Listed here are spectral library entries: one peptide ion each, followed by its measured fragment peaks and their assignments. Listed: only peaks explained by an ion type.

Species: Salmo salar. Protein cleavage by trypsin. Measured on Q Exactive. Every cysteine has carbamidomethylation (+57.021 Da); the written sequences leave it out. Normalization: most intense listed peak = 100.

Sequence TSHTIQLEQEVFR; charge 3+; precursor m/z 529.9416
mz=175.119, i=83.2, label=y1
mz=305.160, i=18.9, label=y2-NH3
mz=322.187, i=34.1, label=y2
mz=326.146, i=19.0, label=b3
mz=409.180, i=26.1, label=b4-H2O
mz=421.256, i=46.1, label=y3
mz=427.193, i=23.6, label=b4
mz=540.280, i=17.5, label=b5
mz=550.294, i=45.9, label=y4
mz=661.326, i=30.7, label=y5-NH3
mz=668.333, i=45.6, label=b6
mz=678.355, i=100.0, label=y5
mz=789.388, i=24.3, label=y6-H2O
mz=807.398, i=42.7, label=y6
mz=920.479, i=9.8, label=y7
Estimated probability: 0.99

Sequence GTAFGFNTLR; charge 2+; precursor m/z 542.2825
mz=159.076, i=7.2, label=b2
mz=175.119, i=15.4, label=y1
mz=212.103, i=35.6, label=b3-H2O
mz=288.202, i=4.9, label=y2
mz=389.251, i=7.8, label=y3
mz=420.186, i=2.6, label=internal-GFNT
mz=486.267, i=6.0, label=y4-NH3
mz=503.293, i=19.8, label=y4
mz=650.361, i=22.8, label=y5
mz=690.358, i=6.5, label=y6-NH3
mz=707.382, i=100.0, label=y6
mz=836.447, i=1.7, label=y7-H2O
mz=837.429, i=3.6, label=y7-NH3
mz=854.451, i=40.1, label=y7
mz=925.488, i=18.9, label=y8
Estimated probability: 0.99

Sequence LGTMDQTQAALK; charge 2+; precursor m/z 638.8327
mz=171.112, i=23.0, label=b2
mz=260.197, i=24.1, label=y2
mz=272.160, i=40.7, label=b3
mz=331.234, i=26.2, label=y3
mz=372.188, i=6.0, label=internal-TQAA
mz=402.273, i=35.4, label=y4
mz=530.328, i=18.6, label=y5
mz=573.281, i=17.5, label=y11-H2O²⁺
mz=631.380, i=41.3, label=y6
mz=759.440, i=27.9, label=y7
mz=856.445, i=6.0, label=y8-H2O
mz=857.441, i=11.8, label=y8-NH3
mz=874.461, i=100.0, label=y8
mz=1005.503, i=34.2, label=y9
mz=1163.584, i=19.9, label=y11
Estimated probability: 0.99